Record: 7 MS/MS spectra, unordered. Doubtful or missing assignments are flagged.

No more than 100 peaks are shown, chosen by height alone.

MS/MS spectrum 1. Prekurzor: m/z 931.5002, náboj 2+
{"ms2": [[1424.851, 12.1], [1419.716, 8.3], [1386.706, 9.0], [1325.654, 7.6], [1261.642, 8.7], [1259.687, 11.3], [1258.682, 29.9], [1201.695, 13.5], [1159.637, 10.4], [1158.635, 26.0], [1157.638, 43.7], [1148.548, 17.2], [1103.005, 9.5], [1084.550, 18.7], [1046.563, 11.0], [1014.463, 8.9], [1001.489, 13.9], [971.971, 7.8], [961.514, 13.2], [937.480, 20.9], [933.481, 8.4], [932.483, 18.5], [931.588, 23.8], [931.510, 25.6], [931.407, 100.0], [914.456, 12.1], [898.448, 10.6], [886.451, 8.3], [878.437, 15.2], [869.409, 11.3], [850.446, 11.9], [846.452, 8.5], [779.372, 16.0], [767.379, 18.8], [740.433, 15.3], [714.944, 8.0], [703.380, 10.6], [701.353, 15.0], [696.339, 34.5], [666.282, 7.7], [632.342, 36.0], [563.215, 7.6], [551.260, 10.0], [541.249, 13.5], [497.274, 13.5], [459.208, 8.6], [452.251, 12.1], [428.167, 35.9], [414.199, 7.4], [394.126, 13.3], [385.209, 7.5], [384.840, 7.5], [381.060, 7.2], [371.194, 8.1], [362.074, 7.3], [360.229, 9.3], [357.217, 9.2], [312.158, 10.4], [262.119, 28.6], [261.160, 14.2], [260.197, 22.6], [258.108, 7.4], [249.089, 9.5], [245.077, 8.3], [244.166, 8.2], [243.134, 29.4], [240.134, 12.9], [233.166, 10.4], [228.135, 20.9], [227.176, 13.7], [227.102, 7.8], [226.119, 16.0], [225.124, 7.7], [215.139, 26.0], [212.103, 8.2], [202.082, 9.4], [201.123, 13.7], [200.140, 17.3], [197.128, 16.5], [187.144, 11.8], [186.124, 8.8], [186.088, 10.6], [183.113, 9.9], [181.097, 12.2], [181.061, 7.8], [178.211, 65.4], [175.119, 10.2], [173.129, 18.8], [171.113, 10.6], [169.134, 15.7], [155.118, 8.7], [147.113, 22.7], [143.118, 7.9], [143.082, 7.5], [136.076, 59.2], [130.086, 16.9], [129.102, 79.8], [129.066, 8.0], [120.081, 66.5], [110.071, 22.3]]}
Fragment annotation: none made
Potential peptides: unassigned

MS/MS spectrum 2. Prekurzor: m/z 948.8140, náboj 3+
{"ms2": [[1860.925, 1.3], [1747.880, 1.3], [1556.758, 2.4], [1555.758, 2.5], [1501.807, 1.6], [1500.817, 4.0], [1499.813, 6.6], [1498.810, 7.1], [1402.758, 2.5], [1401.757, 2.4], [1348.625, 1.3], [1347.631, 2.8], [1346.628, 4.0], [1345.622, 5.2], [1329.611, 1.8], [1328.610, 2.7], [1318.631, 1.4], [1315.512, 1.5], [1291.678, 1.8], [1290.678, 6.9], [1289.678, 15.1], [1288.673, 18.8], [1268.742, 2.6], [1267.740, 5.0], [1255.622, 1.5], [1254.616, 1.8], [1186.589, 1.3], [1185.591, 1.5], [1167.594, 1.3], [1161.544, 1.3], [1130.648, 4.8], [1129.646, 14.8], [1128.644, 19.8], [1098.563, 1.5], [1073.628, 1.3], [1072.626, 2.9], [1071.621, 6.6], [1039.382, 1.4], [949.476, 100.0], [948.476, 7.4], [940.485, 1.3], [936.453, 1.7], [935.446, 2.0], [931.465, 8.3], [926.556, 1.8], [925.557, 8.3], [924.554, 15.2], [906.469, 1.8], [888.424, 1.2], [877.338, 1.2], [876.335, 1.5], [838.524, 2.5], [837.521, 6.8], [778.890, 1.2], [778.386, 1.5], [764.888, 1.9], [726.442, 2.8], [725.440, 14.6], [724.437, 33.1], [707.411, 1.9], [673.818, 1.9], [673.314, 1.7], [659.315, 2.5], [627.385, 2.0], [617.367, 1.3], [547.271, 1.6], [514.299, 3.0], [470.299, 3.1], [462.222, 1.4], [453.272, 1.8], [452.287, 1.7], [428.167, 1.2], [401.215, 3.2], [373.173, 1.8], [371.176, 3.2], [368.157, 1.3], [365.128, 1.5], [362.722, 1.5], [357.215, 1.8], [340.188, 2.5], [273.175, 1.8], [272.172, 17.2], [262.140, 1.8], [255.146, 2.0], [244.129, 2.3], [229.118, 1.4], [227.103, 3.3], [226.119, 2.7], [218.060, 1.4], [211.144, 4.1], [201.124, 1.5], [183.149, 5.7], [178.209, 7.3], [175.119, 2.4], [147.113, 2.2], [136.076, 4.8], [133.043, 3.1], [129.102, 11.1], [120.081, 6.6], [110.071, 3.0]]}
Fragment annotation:
  110.071 H immonium
  120.081 F immonium
  133.043 C(cam) immonium
  175.119 y_1
  183.149 internal PL-CO
  201.124 a_2
  211.144 internal PL
  218.060 internal C[Carbamidomethyl]G
  227.103 internal EP
  229.118 b_2
  244.129 internal DK
  255.146 y_2-NH3
  272.172 y_2
  273.175 y_2 M+1
  340.188 b_3-NH3
  357.215 b_3
  362.722 y_6(2+)
  365.128 internal C[Carbamidomethyl]GF
  368.157 internal TEH
  371.176 internal C[Carbamidomethyl]PL
  401.215 y_3
  452.287 b_4-H2O
  453.272 b_4-NH3
  470.299 b_4
  514.299 y_4
  617.367 b_5
  627.385 y_5
  673.314 b_11(2+)
  673.818 b_11(2+) M+1
  707.411 y_6-NH3
  724.437 y_6
  725.440 y_6 M+1
  726.442 y_6 M+2
  778.386 b_13(2+)
  778.890 b_13(2+) M+1
  837.521 y_7
  838.524 y_7 M+1
  924.554 y_8
  925.557 y_8 M+1
  926.556 y_8 M+2
  948.476 prec(3+)
  1071.621 y_9
  1072.626 y_9 M+1
  1073.628 y_9 M+2
  1098.563 b_9
  1128.644 y_10
  1129.646 y_10 M+1
  1130.648 y_10 M+2
  1185.591 b_10
  1186.589 b_10 M+1
  1288.673 y_11
  1289.678 y_11 M+1
  1290.678 y_11 M+2
  1291.678 y_11 M+3
  1345.622 b_11
  1346.628 b_11 M+1
  1347.631 b_11 M+2
  1348.625 b_11 M+3
  1401.757 y_12
  1402.758 y_12 M+1
  1498.810 y_13
  1499.813 y_13 M+1
  1500.817 y_13 M+2
  1501.807 y_13 M+3
  1555.758 b_13
  1556.758 b_13 M+1
Potential peptides:
#1 IDKLFTEHNSC[Carbamidomethyl]PLC[Carbamidomethyl]GFSLPLIEPR isolated at M+1 [99%]
Share of listed intensity explained: 64%

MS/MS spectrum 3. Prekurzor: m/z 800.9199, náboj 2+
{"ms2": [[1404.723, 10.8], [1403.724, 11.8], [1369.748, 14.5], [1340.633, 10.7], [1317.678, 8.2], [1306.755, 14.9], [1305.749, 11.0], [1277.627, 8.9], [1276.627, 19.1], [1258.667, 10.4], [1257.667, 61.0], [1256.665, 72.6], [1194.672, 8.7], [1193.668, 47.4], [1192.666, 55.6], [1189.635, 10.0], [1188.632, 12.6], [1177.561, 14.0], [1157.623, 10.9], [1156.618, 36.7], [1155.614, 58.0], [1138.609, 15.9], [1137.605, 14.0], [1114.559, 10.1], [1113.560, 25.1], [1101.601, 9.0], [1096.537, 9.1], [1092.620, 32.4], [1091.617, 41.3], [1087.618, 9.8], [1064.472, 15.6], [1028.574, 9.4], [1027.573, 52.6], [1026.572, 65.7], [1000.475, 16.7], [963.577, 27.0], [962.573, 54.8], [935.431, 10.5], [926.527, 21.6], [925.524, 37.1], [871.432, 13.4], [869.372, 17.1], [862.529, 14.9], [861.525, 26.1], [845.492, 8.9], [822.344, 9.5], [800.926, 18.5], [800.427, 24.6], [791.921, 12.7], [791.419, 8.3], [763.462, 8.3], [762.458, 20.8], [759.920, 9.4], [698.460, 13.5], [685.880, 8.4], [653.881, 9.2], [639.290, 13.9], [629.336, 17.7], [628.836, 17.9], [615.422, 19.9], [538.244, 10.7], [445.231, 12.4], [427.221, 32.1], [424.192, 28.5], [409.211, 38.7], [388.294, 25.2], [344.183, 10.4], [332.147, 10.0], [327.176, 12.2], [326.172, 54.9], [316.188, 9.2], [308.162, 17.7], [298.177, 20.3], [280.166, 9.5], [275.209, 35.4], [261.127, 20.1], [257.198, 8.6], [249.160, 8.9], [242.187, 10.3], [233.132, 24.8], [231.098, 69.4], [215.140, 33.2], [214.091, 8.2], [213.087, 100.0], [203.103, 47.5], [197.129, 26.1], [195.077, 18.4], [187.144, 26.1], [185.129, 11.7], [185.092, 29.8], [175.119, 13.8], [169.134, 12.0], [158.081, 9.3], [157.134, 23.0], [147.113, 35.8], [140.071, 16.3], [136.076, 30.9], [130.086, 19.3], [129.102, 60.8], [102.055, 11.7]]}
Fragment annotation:
  102.055 a_1
  129.102 y_1-H2O
  130.086 y_1-NH3
  136.076 Y immonium
  147.113 y_1
  187.144 internal TL-CO
  197.129 internal TL-H2O
  203.103 a_2
  213.087 b_2-H2O
  214.091 b_2-H2O M+1
  215.140 internal TL
  231.098 b_2
  242.187 internal LK
  257.198 y_2-H2O
  275.209 y_2
  316.188 a_3
  326.172 b_3-H2O
  327.176 b_3-H2O M+1
  332.147 internal TET
  344.183 b_3
  388.294 y_3
  427.221 b_4-H2O
  445.231 b_4
  538.244 internal YM[Oxidation]NL
  615.422 y_5
  628.836 y_10(2+)
  629.336 y_10(2+) M+1
  698.460 y_6-CH4SO
  762.458 y_6
  763.462 y_6 M+1
  791.419 prec-H2O(2+)
  791.921 prec-H2O(2+) M+1
  800.427 prec(2+)
  800.926 prec(2+) M+1
  861.525 y_7-CH4SO
  862.529 y_7-CH4SO M+1
  925.524 y_7
  926.527 y_7 M+1
  962.573 y_8-CH4SO
  963.577 y_8-CH4SO M+1
  1026.572 y_8
  1027.573 y_8 M+1
  1028.574 y_8 M+2
  1091.617 y_9-CH4SO
  1092.620 y_9-CH4SO M+1
  1137.605 y_9-H2O
  1138.609 y_9-H2O M+1
  1155.614 y_9
  1156.618 y_9 M+1
  1157.623 y_9 M+2
  1192.666 y_10-CH4SO
  1193.668 y_10-CH4SO M+1
  1194.672 y_10-CH4SO M+2
  1256.665 y_10
  1257.667 y_10 M+1
  1258.667 y_10 M+2
  1305.749 y_11-CH4SO
  1306.755 y_11-CH4SO M+1
  1369.748 y_11
Potential peptides:
#1 ETLTETYM[Oxidation]NLLKK isolated at M+1 [99%]
Share of listed intensity explained: 73%

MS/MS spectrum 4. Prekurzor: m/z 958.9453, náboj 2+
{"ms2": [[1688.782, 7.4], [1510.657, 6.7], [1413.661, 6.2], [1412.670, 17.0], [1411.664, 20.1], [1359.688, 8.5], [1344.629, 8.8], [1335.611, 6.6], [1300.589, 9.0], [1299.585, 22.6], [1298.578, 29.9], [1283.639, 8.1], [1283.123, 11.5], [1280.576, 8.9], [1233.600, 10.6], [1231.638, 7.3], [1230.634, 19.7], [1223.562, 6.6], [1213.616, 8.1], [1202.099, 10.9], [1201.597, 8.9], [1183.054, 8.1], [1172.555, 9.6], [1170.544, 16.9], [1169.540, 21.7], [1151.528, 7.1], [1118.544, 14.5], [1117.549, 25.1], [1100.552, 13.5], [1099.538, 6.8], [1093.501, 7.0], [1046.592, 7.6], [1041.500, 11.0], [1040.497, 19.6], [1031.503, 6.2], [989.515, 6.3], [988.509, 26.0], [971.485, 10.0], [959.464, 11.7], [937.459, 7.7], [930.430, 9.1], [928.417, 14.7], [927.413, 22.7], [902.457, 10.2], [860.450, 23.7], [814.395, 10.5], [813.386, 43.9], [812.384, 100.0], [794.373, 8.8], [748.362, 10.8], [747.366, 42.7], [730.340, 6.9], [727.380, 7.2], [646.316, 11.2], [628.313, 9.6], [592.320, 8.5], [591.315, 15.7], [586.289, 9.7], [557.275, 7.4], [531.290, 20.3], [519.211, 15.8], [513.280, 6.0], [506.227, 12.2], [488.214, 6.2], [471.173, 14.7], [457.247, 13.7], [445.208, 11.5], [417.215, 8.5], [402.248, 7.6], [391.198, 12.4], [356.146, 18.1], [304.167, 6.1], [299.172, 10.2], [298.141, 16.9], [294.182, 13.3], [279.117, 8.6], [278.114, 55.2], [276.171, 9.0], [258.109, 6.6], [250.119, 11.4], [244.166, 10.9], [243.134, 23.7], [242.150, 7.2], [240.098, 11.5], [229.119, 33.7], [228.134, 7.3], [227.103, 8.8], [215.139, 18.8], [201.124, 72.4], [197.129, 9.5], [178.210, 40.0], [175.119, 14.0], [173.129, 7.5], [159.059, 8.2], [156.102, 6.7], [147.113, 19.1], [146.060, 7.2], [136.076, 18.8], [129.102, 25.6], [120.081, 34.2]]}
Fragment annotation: none made
Potential peptides: none found

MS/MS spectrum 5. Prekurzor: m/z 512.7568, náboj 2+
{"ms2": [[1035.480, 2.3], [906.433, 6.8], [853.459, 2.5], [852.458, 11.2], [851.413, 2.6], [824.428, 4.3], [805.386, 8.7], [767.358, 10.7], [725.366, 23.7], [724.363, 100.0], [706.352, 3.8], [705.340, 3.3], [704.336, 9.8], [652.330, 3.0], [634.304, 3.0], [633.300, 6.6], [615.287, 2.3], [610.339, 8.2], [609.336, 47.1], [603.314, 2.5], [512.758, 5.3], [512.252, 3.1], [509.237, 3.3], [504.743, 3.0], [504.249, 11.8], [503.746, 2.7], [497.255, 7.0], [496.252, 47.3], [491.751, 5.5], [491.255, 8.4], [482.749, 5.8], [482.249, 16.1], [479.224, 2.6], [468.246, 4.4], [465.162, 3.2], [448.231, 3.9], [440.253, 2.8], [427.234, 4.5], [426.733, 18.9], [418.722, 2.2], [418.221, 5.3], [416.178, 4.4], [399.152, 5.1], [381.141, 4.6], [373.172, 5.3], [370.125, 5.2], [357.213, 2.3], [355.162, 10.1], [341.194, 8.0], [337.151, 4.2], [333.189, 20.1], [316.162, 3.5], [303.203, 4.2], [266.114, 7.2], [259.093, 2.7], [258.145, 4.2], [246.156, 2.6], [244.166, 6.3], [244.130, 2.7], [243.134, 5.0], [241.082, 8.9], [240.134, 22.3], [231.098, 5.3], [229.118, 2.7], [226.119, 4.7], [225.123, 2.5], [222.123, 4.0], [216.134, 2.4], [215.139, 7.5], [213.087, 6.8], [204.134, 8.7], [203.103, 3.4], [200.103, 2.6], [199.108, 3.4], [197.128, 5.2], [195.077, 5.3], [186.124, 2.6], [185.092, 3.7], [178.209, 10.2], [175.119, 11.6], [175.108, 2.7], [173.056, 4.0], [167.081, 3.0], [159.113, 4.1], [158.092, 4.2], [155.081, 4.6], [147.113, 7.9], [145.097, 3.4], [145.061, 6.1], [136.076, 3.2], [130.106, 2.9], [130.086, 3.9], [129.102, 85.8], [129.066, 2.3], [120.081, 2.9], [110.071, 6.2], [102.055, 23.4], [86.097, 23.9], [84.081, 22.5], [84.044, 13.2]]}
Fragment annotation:
  84.044 E-H2O immonium
  84.081 K-NH3 immonium
  86.097 L/I immonium
  102.055 E immonium
  136.076 Y immonium
  158.092 y_1-NH3
  175.119 y_1
  246.156 y_2
  316.162 y_3-NH3
  333.189 y_3
  357.213 internal KDL
  418.221 y_7-NH3(2+)
  418.722 y_7-NH3(2+) M+1
  426.733 y_7(2+)
  427.234 y_7(2+) M+1
  479.224 y_4-NH3
  496.252 y_4
  497.255 y_4 M+1
  503.746 prec-NH3(2+)
  504.249 prec-NH3(2+) M+1
  504.743 prec-NH3(2+) M+2
  512.252 prec(2+)
  512.758 prec(2+) M+1
  609.336 y_5
  610.339 y_5 M+1
  706.352 y_6-H2O
  724.363 y_6
  725.366 y_6 M+1
  852.458 y_7
  853.459 y_7 M+1
Potential peptides:
#1 [Acetyl]-EKDLYSAR isolated at M+1 [90%]
Share of listed intensity explained: 49%

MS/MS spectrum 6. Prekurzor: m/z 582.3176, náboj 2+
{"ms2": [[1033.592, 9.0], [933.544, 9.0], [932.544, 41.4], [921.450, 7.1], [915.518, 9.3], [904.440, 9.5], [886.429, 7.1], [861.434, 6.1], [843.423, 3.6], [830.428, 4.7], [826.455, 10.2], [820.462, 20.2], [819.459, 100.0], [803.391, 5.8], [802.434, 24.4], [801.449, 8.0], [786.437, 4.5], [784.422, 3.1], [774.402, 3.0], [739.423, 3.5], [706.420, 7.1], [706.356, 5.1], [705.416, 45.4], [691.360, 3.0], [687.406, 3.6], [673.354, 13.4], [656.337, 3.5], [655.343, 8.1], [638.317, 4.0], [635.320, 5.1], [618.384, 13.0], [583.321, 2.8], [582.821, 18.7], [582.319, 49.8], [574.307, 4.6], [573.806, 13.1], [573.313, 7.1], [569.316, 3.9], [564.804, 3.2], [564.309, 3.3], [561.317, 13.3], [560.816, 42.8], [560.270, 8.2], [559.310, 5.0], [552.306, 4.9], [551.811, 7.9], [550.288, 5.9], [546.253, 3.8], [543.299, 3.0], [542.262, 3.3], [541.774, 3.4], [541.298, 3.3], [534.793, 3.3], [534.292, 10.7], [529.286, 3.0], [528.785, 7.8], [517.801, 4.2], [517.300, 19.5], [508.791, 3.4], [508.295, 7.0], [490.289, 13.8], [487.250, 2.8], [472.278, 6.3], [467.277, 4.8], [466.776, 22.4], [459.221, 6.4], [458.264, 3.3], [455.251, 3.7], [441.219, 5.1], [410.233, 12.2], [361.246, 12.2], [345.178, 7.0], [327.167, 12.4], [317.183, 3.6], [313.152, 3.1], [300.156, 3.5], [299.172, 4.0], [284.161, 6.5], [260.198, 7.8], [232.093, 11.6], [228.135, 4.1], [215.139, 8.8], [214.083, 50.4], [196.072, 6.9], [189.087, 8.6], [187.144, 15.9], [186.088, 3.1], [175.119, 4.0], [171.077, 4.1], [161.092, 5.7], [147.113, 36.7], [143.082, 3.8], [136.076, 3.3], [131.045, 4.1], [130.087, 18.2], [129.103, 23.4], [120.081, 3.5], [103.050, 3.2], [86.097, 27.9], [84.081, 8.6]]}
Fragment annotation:
  84.081 K-NH3 immonium
  86.097 L/I immonium
  129.103 y_1-H2O
  130.087 y_1-NH3
  147.113 y_1
  187.144 internal TL-CO
  215.139 internal TL
  228.135 internal LN
  260.198 y_2
  327.167 internal SKE-H2O
  345.178 internal SKE
  361.246 y_3
  410.233 y_7(2+)
  458.264 y_8-NH3(2+)
  459.221 internal NSKE
  466.776 y_8(2+)
  467.277 y_8(2+) M+1
  472.278 y_4-H2O
  490.289 y_4
  508.295 y_9-H2O(2+)
  508.791 y_9-H2O(2+) M+1
  517.300 y_9(2+)
  517.801 y_9(2+) M+1
  573.313 prec-NH3(2+)
  573.806 prec-NH3(2+) M+1
  574.307 prec-NH3(2+) M+2
  618.384 y_5
  655.343 b_6-H2O
  656.337 b_6-H2O M+1
  673.354 b_6
  687.406 y_6-H2O
  705.416 y_6
  706.420 y_6 M+1
  801.449 y_7-H2O
  802.434 y_7-NH3
  819.459 y_7
  820.462 y_7 M+1
  915.518 y_8-NH3
  932.544 y_8
  933.544 y_8 M+1
  1033.592 y_9
Potential peptides:
#1 [Acetyl]-STLNSKETIK isolated at M+1 [90%]
Share of listed intensity explained: 59%

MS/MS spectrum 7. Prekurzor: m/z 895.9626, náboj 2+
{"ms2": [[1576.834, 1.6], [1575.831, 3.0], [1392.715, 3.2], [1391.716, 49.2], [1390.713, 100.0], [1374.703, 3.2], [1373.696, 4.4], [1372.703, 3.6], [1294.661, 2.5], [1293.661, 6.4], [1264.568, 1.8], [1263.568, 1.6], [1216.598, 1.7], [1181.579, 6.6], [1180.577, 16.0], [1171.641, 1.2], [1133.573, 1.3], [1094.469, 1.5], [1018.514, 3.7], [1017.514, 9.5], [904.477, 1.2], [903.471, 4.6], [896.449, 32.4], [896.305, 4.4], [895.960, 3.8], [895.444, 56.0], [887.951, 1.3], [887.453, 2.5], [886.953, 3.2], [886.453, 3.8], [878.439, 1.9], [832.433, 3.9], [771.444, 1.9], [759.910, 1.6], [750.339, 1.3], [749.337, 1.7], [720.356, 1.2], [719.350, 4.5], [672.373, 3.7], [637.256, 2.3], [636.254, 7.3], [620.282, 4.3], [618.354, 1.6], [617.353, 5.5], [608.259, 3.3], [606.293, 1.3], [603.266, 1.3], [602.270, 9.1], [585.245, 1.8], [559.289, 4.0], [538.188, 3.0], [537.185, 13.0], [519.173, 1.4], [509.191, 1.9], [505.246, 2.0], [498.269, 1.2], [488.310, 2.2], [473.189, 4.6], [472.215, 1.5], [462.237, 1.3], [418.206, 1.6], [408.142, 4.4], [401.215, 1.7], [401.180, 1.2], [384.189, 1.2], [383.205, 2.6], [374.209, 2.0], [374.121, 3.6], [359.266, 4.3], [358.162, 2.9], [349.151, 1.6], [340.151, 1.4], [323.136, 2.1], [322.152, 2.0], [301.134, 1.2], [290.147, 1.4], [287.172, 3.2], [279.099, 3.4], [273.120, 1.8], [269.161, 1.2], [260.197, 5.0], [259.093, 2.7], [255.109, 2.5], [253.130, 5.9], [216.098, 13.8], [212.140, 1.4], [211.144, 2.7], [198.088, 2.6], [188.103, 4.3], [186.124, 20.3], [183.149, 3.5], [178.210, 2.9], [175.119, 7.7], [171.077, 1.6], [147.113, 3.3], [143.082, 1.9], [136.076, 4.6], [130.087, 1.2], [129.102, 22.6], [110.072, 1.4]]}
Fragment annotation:
  136.076 Y immonium
  175.119 y_1
  183.149 internal PI-CO
  186.124 internal GK
  188.103 a_2
  198.088 b_2-H2O
  211.144 internal PI
  216.098 b_2
  255.109 b_3-H2O
  269.161 internal TGK-H2O
  273.120 b_3
  287.172 internal TGK
  290.147 y_2
  349.151 internal YNA
  374.209 internal PIY
  383.205 b_4-H2O
  384.189 b_4-NH3
  401.180 y_3-NH3
  401.215 b_4
  418.206 y_3
  462.237 internal IYNA
  498.269 b_5
  559.289 internal PIYNA
  602.270 y_4-H2O
  603.266 y_4-H2O M+1
  620.282 y_4
  672.373 internal PIYNAI
  719.350 y_5
  720.356 y_5 M+1
  759.910 y_12(2+)
  832.433 y_6
  895.960 prec(2+)
  903.471 y_7
  904.477 y_7 M+1
  1017.514 y_8
  1018.514 y_8 M+1
  1171.641 b_11
  1180.577 y_9
  1181.579 y_9 M+1
  1293.661 y_10
  1294.661 y_10 M+1
  1372.703 y_11-H2O
  1373.696 y_11-H2O M+1
  1374.703 y_11-H2O M+2
  1390.713 y_11
  1391.716 y_11 M+1
  1392.715 y_11 M+2
  1575.831 y_13
  1576.834 y_13 M+1
Potential peptides:
#1 NTGKPIYNAIVW[Oxidation]QDR [99%]
Mass error: -0.3 ppm; Share of listed intensity explained: 58%

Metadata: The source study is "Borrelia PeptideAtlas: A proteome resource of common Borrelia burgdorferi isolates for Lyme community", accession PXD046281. Taxon: Borreliella burgdorferi.